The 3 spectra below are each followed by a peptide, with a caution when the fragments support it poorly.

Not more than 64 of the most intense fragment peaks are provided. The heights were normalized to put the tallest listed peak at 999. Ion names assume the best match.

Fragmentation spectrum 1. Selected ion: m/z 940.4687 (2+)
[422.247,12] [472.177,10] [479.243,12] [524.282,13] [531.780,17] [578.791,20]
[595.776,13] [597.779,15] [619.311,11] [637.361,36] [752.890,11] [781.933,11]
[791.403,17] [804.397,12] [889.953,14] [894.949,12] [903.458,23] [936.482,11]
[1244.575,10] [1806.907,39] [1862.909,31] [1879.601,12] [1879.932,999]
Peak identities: precursor at 1879.93 | b6 at 637.36 | y16++ at 889.95 | b5 at 524.28 | b9 at 936.48
Possible identities:
* THTIAINNANTFQHQLG, strong, 85%
Calculated monoisotopic mass: 1878.9337 Da | Share of listed intensity explained: 79% | Precursor neutral mass: 1878.923 Da | Residues whose order the peaks leave open: H2-A5, N7-A9, N10-G17

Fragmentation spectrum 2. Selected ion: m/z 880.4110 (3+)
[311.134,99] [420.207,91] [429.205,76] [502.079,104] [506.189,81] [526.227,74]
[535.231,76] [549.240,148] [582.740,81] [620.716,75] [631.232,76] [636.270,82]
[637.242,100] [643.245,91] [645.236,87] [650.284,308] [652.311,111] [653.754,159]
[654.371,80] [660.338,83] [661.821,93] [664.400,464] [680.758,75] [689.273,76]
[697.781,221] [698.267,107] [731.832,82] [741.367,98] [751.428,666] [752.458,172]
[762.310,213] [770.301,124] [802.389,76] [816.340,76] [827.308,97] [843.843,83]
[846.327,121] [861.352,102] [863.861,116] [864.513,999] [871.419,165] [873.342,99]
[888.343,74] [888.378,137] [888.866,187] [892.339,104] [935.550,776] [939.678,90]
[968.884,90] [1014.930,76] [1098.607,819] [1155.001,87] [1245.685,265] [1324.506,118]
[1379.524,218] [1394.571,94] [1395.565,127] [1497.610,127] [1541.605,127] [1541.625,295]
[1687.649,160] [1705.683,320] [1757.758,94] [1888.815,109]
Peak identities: y8 at 864.51 | y10 at 1098.61 | y9 at 935.55 | y7 at 751.43 | y6 at 664.40 | b5 at 650.28 | b14 at 1541.63 | y11 at 1245.69 | b15-NH3 at 1687.65 | b4 at 549.24 | b13 iso1 at 1395.57 | b17 at 1888.82 | b7-NH3 at 861.35 | internal-FY at 311.13 | b13 at 1394.57 | y15++ at 802.39
Possible identities:
* FQSWTNNGTN[Deamidated]GDAFYAISSFVIAK, moderate, 65%
* FQSWTNN[Deamidated]GTNGDAFYAISSFVIAK, very weak, 20%
Precursor neutral mass: 2638.211 Da

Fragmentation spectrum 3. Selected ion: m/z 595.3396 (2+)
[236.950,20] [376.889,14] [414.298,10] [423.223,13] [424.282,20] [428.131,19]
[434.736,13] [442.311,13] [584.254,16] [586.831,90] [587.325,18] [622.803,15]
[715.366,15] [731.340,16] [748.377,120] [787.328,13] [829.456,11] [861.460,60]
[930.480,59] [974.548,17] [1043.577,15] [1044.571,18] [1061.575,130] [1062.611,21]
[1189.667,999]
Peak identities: precursor at 1189.67 | y10 at 1061.58 | y7 at 748.38 | precursor-NH3++ at 586.83 | y8 at 861.46 | b9 at 930.48 | b4-H2O at 424.28 | y9 at 974.55 | b10 at 1043.58
Possible identities:
* KSLLSGNTELK, very strong, 99%
Calculated monoisotopic mass: 1188.6714 Da | Share of listed intensity explained: 86% | Precursor neutral mass: 1188.665 Da | Residues whose order the peaks leave open: S5-E9

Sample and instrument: enzyme=trypsin. Fragment spectra were generated by CID and measured on timsTOF Pro.